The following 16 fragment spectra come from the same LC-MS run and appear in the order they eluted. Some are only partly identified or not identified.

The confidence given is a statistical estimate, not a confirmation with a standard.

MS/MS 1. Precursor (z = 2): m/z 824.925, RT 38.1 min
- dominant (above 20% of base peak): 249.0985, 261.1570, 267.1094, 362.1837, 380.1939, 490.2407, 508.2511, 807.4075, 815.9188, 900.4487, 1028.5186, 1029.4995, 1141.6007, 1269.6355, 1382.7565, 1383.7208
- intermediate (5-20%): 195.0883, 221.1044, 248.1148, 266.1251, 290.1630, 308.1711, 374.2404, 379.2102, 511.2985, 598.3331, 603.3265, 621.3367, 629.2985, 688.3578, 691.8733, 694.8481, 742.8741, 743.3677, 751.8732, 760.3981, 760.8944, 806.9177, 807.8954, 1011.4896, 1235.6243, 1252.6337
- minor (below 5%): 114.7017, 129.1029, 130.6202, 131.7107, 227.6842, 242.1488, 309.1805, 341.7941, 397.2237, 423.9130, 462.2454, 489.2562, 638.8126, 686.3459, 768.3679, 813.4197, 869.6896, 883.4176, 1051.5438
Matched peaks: y2 at 261.1570, y3 at 374.2404, y4 at 511.2985, y5 at 598.3331, y7 at 813.4197, y8 at 900.4487, y9 at 1028.5186, y10 at 1141.6007, y12 at 1382.7565, y12++ at 691.8733, y13++ at 760.3981, b2 at 267.1094, b3 at 380.1939, b4 at 508.2511, b5 at 621.3367, b12++ at 694.8481, b13++ at 751.8732, y1-H2O at 129.1029, y8-NH3 at 883.4176, y9-NH3 at 1011.4896, y11-NH3 at 1252.6337, b2-H2O at 249.0985, b3-H2O at 362.1837, b4-H2O at 490.2407, b5-H2O at 603.3265, b11-H2O++ at 629.2985, b12-NH3++ at 686.3459, b13-H2O++ at 742.8741, b13-NH3++ at 743.3677, prec-H2O++ at 815.9188, internal LQ at 242.1488, internal HLQ at 379.2102
Putative peptide: Q[Deamidated]HLQIQSSQSHLNK (0.99)

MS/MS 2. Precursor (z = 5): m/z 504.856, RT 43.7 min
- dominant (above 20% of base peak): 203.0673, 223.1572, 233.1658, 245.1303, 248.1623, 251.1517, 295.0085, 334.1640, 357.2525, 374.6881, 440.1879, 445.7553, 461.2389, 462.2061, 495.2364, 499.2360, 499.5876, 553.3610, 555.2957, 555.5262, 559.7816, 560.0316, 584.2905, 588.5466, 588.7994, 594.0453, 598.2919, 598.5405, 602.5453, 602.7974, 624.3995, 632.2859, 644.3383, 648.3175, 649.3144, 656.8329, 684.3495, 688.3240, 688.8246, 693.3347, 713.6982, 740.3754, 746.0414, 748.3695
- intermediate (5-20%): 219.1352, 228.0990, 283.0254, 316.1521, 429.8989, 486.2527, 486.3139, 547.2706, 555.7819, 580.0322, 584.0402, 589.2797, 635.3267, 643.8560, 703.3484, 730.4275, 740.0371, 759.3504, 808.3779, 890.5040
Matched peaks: y4 at 553.3610, y5 at 624.3995, y7 at 890.5040, y7++ at 445.7553, y11++ at 644.3383, y11+++ at 429.8989, y18+++ at 713.6982, y19+++ at 746.0414, y11-H2O++ at 635.3267
Putative peptide: IGNPLDRDTNHGPQN[Deamidated]HEAHLRK (0.40) / IGNPLDRDTNHGPQ[Deamidated]NHEAHLRK (0.35) / anything else (0.25)
Localization is not certain.

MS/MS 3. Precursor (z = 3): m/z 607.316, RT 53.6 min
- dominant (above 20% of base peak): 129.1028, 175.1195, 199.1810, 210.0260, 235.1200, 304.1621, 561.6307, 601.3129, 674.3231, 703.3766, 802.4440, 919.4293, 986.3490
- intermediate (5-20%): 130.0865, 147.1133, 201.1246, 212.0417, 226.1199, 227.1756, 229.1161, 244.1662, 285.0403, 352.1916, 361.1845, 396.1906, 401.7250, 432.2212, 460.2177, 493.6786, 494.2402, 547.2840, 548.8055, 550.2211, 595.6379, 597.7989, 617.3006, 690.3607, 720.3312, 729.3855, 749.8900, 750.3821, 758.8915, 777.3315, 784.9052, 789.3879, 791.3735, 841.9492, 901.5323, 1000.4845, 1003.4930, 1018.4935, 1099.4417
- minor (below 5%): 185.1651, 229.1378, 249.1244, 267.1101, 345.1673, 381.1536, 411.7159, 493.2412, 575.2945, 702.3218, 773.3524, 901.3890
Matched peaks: y1 at 175.1195, y2 at 304.1621, y4 at 547.2840, y6 at 703.3766, y6++ at 352.1916, y7 at 802.4440, y7++ at 401.7250, y13++ at 729.3855, y15++ at 841.9492, y15+++ at 561.6307, b2 at 235.1200, b6 at 720.3312, b7 at 791.3735, b7++ at 396.1906, b8 at 919.4293, b8++ at 460.2177, b9 at 1018.4935, b14++ at 758.8915, y14-NH3++ at 784.9052, b3-H2O at 345.1673, b6-H2O at 702.3218, b7-H2O at 773.3524, b9-H2O at 1000.4845, b14-H2O++ at 749.8900, b14-NH3++ at 750.3821, prec-H2O+++ at 601.3129, internal PQ at 226.1199
Putative peptide: HPQVQ[Deamidated]EAQVVGVKDER (0.95)

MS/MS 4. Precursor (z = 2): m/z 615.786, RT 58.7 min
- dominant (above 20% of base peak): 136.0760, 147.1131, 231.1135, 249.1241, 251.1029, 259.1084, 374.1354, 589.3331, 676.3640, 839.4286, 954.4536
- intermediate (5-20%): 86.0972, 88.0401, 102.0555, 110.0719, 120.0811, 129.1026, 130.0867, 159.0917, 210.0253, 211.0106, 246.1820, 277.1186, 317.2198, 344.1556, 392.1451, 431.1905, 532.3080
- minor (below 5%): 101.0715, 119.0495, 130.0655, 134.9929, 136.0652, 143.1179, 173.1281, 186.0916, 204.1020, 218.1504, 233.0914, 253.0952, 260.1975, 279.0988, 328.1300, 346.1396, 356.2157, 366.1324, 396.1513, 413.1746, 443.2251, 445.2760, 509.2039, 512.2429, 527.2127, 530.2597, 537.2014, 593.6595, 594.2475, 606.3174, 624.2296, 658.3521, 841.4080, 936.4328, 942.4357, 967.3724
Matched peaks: y1 at 147.1131, y2 at 246.1820, y3 at 317.2198, y4 at 445.2760, y5 at 532.3080, y6 at 589.3331, y7 at 676.3640, y8 at 839.4286, y9 at 954.4536, b2 at 277.1186, b3 at 392.1451, y1-H2O at 129.1026, y1-NH3 at 130.0867, y7-H2O at 658.3521, b2-H2O at 259.1084, b3-H2O at 374.1354, b4-H2O at 537.2014, b5-H2O at 624.2296, b9-H2O at 967.3724, a1 at 102.0555, a2 at 249.1241, internal YS-H2O at 233.0914, internal YS at 251.1029, internal DY at 279.0988, internal GSQA at 344.1556, internal DYS at 366.1324, Imm-D at 88.0401, Imm-Q at 101.0715, Imm-F at 120.0811, Imm-Y at 136.0760
Putative peptide: EFDYSGSQAVK (0.99)

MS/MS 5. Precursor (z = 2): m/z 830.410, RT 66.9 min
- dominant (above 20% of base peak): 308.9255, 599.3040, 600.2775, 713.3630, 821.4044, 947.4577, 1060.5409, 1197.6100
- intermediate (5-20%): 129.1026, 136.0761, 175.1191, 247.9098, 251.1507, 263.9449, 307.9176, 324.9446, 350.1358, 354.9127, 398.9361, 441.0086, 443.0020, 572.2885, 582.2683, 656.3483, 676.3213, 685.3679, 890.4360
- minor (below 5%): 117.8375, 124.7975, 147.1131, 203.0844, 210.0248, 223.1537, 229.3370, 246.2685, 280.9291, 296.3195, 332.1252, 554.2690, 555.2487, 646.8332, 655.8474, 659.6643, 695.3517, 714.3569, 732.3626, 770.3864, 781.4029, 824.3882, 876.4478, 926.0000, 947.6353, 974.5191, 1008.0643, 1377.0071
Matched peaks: y1 at 175.1191, y6 at 732.3626, y8 at 890.4360, y9 at 947.4577, y10 at 1060.5409, y11 at 1197.6100, y11++ at 599.3040, y12++ at 655.8474, b3 at 350.1358, b5 at 600.2775, b6 at 713.3630, b7 at 770.3864, y6-H2O at 714.3569, b3-H2O at 332.1252, b5-H2O at 582.2683, b6-H2O at 695.3517, a5 at 572.2885, a6 at 685.3679, prec-H2O++ at 821.4044, internal LH-CO at 223.1537, internal LH at 251.1507, Imm-Y at 136.0761, y12++ isotope at 656.3483
Putative peptide: EGYLHIGGTTQ[Deamidated]QAQR (0.40) / EGYLHIGGTTQQAQ[Deamidated]R (0.30) / EGYLHIGGTTQQ[Deamidated]AQR (0.30)
Localization is not certain.

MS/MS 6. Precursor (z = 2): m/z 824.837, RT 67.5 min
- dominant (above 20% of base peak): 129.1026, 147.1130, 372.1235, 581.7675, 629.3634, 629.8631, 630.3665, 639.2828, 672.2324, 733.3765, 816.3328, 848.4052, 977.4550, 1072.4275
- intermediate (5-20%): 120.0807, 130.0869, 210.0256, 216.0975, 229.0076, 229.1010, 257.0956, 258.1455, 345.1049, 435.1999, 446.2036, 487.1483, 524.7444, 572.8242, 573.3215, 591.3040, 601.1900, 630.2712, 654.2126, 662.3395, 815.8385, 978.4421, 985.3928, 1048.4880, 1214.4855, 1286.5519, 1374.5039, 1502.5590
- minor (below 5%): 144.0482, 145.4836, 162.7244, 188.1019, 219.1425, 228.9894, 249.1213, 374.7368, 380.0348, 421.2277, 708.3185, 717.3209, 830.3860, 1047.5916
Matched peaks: y1 at 147.1130, y3 at 435.1999, y4 at 591.3040, y5 at 662.3395, y6 at 733.3765, y7 at 848.4052, y8 at 977.4550, y9 at 1048.4880, y9++ at 524.7444, y10++ at 581.7675, y11++ at 639.2828, b2 at 257.0956, b3 at 372.1235, b4 at 487.1483, b5 at 601.1900, b6 at 672.2324, b11 at 1214.4855, b12 at 1374.5039, b13 at 1502.5590, y1-H2O at 129.1026, y1-NH3 at 130.0869, y2-NH3 at 258.1455, y7-H2O at 830.3860, y11-H2O++ at 630.2712, b6-H2O at 654.2126, a2 at 229.1010, prec-H2O++ at 815.8385, prec-NH3++ at 816.3328, internal DDN at 345.1049
Putative peptide: C[Pyro-carbamidomethyl]LDDNAEDAARC[Carbamidomethyl]QK (0.75) / anything else (0.25)

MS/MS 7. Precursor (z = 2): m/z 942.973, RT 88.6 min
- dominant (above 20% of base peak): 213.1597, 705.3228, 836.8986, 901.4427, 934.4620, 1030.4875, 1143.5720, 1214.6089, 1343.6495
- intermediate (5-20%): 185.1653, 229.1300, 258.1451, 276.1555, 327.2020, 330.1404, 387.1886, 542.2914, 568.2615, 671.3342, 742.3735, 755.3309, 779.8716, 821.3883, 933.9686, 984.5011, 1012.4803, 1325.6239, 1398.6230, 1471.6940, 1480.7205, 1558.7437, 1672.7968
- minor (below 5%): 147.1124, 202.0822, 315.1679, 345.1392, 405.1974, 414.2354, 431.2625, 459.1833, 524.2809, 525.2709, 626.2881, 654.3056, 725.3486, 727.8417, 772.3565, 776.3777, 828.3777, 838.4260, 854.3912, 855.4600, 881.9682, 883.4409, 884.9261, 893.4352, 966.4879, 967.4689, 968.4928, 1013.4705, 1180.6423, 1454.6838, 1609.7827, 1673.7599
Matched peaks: y1 at 147.1124, y2 at 276.1555, y3 at 405.1974, y4 at 568.2615, y5 at 705.3228, y7 at 901.4427, y8 at 1030.4875, y9 at 1143.5720, y10 at 1214.6089, y11 at 1343.6495, y12 at 1471.6940, y13 at 1558.7437, y13++ at 779.8716, y14 at 1672.7968, y14++ at 836.8986, y15++ at 893.4352, b2 at 213.1597, b3 at 327.2020, b4 at 414.2354, b5 at 542.2914, b6 at 671.3342, b7 at 742.3735, b8 at 855.4600, b9 at 984.5011, b13 at 1480.7205, b14 at 1609.7827, y2-H2O at 258.1451, y3-H2O at 387.1886, y7-H2O at 883.4409, y8-H2O at 1012.4803, y8-NH3 at 1013.4705, y11-H2O at 1325.6239, y12-NH3 at 1454.6838, y12-NH3++ at 727.8417, y14-NH3++ at 828.3777, y15-NH3++ at 884.9261, b5-H2O at 524.2809, b5-NH3 at 525.2709, b6-NH3 at 654.3056, b7-NH3 at 725.3486, b8-NH3 at 838.4260, b9-H2O at 966.4879, b9-NH3 at 967.4689, a2 at 185.1653, prec-H2O++ at 933.9686, prec-NH3++ at 934.4620, internal NS at 202.0822, internal LNS at 315.1679, internal NSQ at 330.1404, internal SQE at 345.1392, internal NSQE at 459.1833, internal PVHYEE at 755.3309
Putative peptide: VLNSQEALQ[Deamidated]PVHYEEK (0.99)

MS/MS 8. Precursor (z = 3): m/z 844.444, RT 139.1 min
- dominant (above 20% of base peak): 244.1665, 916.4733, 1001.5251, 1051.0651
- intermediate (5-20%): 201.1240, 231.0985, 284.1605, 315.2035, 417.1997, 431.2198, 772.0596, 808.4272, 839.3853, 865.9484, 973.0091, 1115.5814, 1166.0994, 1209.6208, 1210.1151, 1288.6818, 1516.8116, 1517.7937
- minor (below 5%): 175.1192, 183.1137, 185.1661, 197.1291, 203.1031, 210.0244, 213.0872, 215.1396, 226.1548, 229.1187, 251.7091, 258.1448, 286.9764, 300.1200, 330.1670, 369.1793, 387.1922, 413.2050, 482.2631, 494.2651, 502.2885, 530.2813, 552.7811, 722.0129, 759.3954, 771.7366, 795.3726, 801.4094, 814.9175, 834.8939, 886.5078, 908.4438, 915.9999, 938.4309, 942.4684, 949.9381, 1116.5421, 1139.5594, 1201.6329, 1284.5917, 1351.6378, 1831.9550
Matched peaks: y2 at 244.1665, y3 at 315.2035, y8 at 886.5078, y9 at 1001.5251, y11 at 1201.6329, y12 at 1288.6818, y14 at 1516.8116, y15++ at 808.4272, y16++ at 865.9484, y17 at 1831.9550, y18++ at 973.0091, y20++ at 1051.0651, y21++ at 1115.5814, y22++ at 1166.0994, y23++ at 1209.6208, b2 at 201.1240, b4 at 431.2198, b5 at 530.2813, b9 at 916.4733, y2-H2O at 226.1548, b2-H2O at 183.1137, b3-H2O at 284.1605, b4-H2O at 413.2050, a5 at 502.2885, internal IT-H2O at 197.1291, internal TE-CO at 203.1031, internal TE-H2O at 213.0872, internal IT at 215.1396, internal EV at 229.1187, internal TE at 231.0985, internal TEV at 330.1670, internal TEVG at 387.1922, internal STEV at 417.1997, y23++ isotope at 1210.1151
Putative peptide: ISTEVGITN[Deamidated]VDLSTVDKDQSIAPK (0.30) / ISTEVGITNVDLSTVDKDQ[Deamidated]SIAPK (0.10) / anything else (0.60)
Localization is not certain.

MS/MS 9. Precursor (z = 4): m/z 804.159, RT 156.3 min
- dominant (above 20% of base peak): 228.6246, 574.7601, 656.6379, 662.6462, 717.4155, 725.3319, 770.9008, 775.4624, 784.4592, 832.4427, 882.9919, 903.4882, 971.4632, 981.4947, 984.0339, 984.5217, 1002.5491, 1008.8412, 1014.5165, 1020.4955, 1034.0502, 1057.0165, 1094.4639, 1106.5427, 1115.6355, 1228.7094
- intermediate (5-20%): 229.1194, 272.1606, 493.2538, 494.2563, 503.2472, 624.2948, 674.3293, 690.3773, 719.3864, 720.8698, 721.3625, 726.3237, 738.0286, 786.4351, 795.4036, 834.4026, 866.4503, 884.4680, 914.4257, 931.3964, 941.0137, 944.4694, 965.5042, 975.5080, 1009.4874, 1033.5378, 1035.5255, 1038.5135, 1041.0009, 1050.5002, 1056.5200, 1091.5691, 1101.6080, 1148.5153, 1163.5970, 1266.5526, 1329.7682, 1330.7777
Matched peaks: y6 at 717.4155, y7 at 832.4427, y8 at 903.4882, y9 at 1002.5491, y10 at 1115.6355, y11 at 1228.7094, y12 at 1329.7682, y16++ at 882.9919, y18++ at 984.0339, y21++ at 1163.5970, y26+++ at 981.4947, y27+++ at 1014.5165, b3 at 272.1606, b10 at 1148.5153, b10++ at 574.7601, b11++ at 624.2948, b13++ at 725.3319, b18+++ at 662.6462, b20++ at 1106.5427, b20+++ at 738.0286, y18-NH3++ at 975.5080, b19-H2O++ at 1041.0009, internal ID at 229.1194, y12 isotope at 1330.7777
Putative peptide: TAVIDHHNYD[Dehydrated]VSDLGQHTLIVADTENLLK (0.25) / TAVID[Dehydrated]HHNYDVSDLGQHTLIVADTENLLK (0.10) / anything else (0.65)
Localization is not certain.

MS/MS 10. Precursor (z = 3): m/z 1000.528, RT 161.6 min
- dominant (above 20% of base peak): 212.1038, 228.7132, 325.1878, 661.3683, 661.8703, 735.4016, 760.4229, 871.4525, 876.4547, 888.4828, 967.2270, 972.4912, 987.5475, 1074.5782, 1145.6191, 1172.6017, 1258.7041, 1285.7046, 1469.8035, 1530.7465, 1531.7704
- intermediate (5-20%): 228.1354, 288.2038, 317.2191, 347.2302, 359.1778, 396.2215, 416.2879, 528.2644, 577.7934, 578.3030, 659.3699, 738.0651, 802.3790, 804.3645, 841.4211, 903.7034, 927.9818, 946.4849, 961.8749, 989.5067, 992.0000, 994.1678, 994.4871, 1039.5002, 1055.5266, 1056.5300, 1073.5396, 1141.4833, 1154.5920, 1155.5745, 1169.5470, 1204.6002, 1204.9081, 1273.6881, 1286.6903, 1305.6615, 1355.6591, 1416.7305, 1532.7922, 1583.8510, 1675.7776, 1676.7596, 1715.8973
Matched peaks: y3 at 317.2191, y4 at 416.2879, y6 at 659.3699, y7 at 760.4229, y8 at 888.4828, y9 at 987.5475, y10 at 1074.5782, y11 at 1145.6191, y12 at 1258.7041, y14 at 1469.8035, y14++ at 735.4016, y15 at 1583.8510, b7 at 802.3790, b8 at 972.4912, b9 at 1073.5396, b10 at 1172.6017, b11 at 1285.7046, b12 at 1416.7305, b13 at 1530.7465, b16++ at 927.9818, y8-NH3 at 871.4525, b9-H2O at 1055.5266, b9-H2O++ at 528.2644, b10-H2O at 1154.5920, b10-NH3 at 1155.5745, b10-H2O++ at 577.7934, internal NP at 212.1038, internal NI at 228.1354, internal PNI at 325.1878, internal LMN at 359.1778, b9-H2O isotope at 1056.5300
Putative peptide: AMKEENVK[Acetyl]TVLMNPNIASVQTNEVGLK (0.90)

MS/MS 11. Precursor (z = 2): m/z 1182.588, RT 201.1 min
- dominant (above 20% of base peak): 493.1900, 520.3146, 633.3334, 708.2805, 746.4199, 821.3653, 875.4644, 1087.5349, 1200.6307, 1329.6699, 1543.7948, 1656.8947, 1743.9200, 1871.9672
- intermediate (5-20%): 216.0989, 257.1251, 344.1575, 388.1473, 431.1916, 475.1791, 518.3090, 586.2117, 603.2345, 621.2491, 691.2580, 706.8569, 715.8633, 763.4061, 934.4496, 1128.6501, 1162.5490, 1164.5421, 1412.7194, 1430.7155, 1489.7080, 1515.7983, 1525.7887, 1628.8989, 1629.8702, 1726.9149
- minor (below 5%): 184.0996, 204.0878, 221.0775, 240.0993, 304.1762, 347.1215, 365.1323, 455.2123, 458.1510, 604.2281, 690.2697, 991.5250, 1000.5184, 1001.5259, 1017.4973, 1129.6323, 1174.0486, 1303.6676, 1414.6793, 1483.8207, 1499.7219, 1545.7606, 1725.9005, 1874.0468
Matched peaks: y2 at 221.0775, y4 at 365.1323, y5 at 493.1900, y6 at 621.2491, y7 at 708.2805, y8 at 821.3653, y9 at 934.4496, y11 at 1164.5421, y14 at 1489.7080, b2 at 304.1762, b4 at 518.3090, b5 at 633.3334, b6 at 746.4199, b7 at 875.4644, b9 at 1087.5349, b10 at 1200.6307, b11 at 1329.6699, b12 at 1430.7155, b12++ at 715.8633, b13 at 1543.7948, b14 at 1656.8947, b15 at 1743.9200, b16 at 1871.9672, b17++ at 1000.5184, y4-H2O at 347.1215, y5-H2O at 475.1791, y6-H2O at 603.2345, y6-NH3 at 604.2281, y7-H2O at 690.2697, y7-NH3 at 691.2580, y10-H2O at 1017.4973, b12-H2O at 1412.7194, b12-H2O++ at 706.8569, b13-H2O at 1525.7887, b13-H2O++ at 763.4061, b15-H2O at 1725.9005, b17-H2O++ at 991.5250, a14 at 1628.8989, internal SQ at 216.0989, internal QQ at 257.1251, internal SQQ at 344.1575, internal QSGN[Deamidated] at 388.1473, internal SQQS at 431.1916, internal DIEP at 455.2123
Putative peptide: FRTIDIEPDIETLLSQQSGN[Deamidated]S (0.95)

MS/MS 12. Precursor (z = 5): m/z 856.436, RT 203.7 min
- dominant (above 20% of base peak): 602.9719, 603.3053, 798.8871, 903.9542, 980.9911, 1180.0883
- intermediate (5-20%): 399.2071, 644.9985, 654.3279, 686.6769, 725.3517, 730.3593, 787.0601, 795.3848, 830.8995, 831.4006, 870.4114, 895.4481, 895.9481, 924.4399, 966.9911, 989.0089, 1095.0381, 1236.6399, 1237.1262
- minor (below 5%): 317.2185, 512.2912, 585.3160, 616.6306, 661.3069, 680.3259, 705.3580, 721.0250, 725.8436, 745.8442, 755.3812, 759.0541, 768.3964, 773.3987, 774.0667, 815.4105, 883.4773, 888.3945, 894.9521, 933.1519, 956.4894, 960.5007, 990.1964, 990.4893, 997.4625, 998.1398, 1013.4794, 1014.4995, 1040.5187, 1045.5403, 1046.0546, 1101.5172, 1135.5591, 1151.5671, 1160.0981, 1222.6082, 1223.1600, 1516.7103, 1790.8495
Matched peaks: y3 at 317.2185, y5 at 585.3160, y8 at 883.4773, y10 at 1135.5591, y13++ at 725.3517, y14++ at 798.8871, y16++ at 903.9542, y16+++ at 602.9719, y17++ at 960.5007, y18++ at 989.0089, y19++ at 1045.5403, y21+++ at 773.3987, b8 at 755.3812, b9 at 870.4114, b11 at 1040.5187, b17 at 1790.8495, b17++ at 895.9481, b18++ at 924.4399, b18+++ at 616.6306, b19++ at 980.9911, b19+++ at 654.3279, b20+++ at 686.6769, b21++ at 1095.0381, b21+++ at 730.3593, b22++ at 1151.5671, b23++ at 1180.0883, b23+++ at 787.0601, b24++ at 1236.6399, y16-H2O++ at 894.9521, y16-NH3++ at 895.4481, internal GIPM at 399.2071, internal PMIGI at 512.2912, y16+++ isotope at 603.3053
Putative peptide: AFITHGGAN[Deamidated]GLYEAIHHGIPMIGIPLFGEQHDNIAHMVAK (0.90)

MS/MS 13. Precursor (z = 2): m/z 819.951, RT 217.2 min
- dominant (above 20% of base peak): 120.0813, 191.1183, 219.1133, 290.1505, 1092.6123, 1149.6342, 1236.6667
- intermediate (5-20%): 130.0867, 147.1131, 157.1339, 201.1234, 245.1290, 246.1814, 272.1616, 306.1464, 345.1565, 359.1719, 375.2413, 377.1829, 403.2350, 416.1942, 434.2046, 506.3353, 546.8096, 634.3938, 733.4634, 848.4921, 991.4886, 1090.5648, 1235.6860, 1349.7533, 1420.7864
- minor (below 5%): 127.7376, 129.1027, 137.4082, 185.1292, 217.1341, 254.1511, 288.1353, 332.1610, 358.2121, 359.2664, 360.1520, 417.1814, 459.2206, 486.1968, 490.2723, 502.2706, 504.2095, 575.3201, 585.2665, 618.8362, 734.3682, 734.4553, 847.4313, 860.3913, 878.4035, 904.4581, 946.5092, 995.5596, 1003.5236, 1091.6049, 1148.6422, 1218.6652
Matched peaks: y1 at 147.1131, y2 at 246.1814, y3 at 359.2664, y4 at 506.3353, y5 at 634.3938, y6 at 733.4634, y7 at 848.4921, y8 at 995.5596, y9 at 1092.6123, y9++ at 546.8096, y10 at 1149.6342, y10++ at 575.3201, y11 at 1236.6667, y11++ at 618.8362, y12 at 1349.7533, y13 at 1420.7864, b2 at 219.1133, b3 at 290.1505, b4 at 403.2350, b5 at 490.2723, y1-H2O at 129.1027, y1-NH3 at 130.0867, y11-H2O at 1218.6652, a2 at 191.1183, a4 at 375.2413, internal AI-CO at 157.1339, internal AI at 185.1292, internal IS at 201.1234, internal PF-CO at 217.1341, internal PF at 245.1290, internal AIS-H2O at 254.1511, internal AIS at 272.1616, internal GPFN[Deamidated] at 417.1814, Imm-F at 120.0813
Putative peptide: AFAISGPFN[Deamidated]VQFLVK (0.98)

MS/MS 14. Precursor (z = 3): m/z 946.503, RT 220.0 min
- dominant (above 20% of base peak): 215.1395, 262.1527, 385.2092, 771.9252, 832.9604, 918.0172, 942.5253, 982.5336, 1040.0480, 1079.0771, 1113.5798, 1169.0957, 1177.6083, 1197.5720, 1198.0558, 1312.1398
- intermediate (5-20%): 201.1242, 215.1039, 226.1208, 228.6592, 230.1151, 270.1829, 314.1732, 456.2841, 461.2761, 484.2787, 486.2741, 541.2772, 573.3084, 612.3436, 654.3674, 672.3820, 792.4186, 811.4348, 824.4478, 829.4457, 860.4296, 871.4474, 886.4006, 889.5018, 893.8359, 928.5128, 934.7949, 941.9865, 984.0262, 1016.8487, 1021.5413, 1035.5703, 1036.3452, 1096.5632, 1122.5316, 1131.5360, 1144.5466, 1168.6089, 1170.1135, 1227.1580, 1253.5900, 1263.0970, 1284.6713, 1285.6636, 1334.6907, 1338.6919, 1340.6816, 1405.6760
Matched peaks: y2 at 262.1527, y15++ at 832.9604, y16++ at 889.5018, y17++ at 918.0172, y18++ at 982.5336, y19++ at 1040.0480, y20++ at 1113.5798, y21++ at 1177.6083, y22++ at 1227.1580, y23++ at 1284.6713, b3 at 270.1829, b4 at 385.2092, b5 at 484.2787, b6 at 612.3436, y12-NH3 at 1340.6816, y15-NH3++ at 824.4478, y21-H2O++ at 1168.6089, y21-NH3++ at 1169.0957, b12-NH3 at 1253.5900, a5 at 456.2841, internal VD at 215.1039, internal VVD at 314.1732
Putative peptide: AVVDVQFDEGLPPILNALEVQGRDSR (0.90)

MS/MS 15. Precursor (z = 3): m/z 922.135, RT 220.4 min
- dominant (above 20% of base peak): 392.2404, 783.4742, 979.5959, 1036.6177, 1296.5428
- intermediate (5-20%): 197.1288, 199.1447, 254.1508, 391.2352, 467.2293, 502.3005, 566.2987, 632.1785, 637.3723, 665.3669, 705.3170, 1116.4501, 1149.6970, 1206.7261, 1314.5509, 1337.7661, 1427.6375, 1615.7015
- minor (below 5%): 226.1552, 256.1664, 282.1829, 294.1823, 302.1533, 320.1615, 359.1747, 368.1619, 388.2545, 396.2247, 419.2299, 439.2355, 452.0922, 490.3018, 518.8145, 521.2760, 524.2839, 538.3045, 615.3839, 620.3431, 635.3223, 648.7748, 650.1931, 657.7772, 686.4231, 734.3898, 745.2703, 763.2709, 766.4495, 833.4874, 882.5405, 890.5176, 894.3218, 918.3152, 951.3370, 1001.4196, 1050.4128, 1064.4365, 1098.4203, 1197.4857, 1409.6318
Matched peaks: no assignments
Putative peptide: unassigned

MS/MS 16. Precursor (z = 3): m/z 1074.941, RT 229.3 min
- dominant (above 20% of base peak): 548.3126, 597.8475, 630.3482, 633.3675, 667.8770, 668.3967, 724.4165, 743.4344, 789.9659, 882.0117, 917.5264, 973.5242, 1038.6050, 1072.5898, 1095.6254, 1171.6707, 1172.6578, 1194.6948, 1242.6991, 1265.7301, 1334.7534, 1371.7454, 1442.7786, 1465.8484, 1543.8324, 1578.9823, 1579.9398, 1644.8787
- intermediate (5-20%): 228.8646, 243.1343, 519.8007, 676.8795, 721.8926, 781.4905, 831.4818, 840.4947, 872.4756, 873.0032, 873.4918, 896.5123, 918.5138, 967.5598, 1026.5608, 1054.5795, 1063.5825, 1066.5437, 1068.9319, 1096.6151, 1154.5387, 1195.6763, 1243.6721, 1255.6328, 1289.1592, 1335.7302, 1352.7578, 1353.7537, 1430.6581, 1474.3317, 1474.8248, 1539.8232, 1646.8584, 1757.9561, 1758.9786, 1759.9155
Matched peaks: y5 at 630.3482, y6 at 743.4344, y7 at 872.4756, y8 at 973.5242, y9 at 1072.5898, y10 at 1171.6707, y11 at 1242.6991, y12 at 1371.7454, y13 at 1442.7786, y13++ at 721.8926, y14 at 1543.8324, y15 at 1644.8787, y16 at 1757.9561, y26++ at 1334.7534, b7 at 781.4905, b8 at 896.5123, b9 at 967.5598, b10 at 1038.6050, b10++ at 519.8007, b11 at 1095.6254, b11++ at 548.3126, b12 at 1194.6948, b12++ at 597.8475, b13 at 1265.7301, b13++ at 633.3675, b14 at 1352.7578, b14++ at 676.8795, b15 at 1465.8484, b16++ at 789.9659, b17++ at 840.4947, b21++ at 1026.5608, b29++ at 1474.3317, y9-H2O at 1054.5795, b14-NH3 at 1335.7302, b14-H2O++ at 667.8770, b15-H2O++ at 724.4165, b17-H2O++ at 831.4818, b18-H2O++ at 882.0117, b19-H2O++ at 917.5264, prec-H2O+++ at 1068.9319, internal EI at 243.1343, b14 isotope at 1353.7537, b29++ isotope at 1474.8248
Putative peptide: [Formyl]-VVRTALLDAAGVASLLTTAEAVVTEIPKEEK (0.35) / VVRT[Formyl]ALLDAAGVASLLTTAEAVVTEIPKEEK (0.25) / anything else (0.40)
Localization is not certain.

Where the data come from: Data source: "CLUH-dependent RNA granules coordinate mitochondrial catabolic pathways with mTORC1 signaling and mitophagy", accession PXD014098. Source organism: Mus musculus. The sample: material: primary hepatocytes; genotype: liver-specific Cluh knockout. Protein cleavage by trypsin. These are HCD spectra acquired on Q Exactive.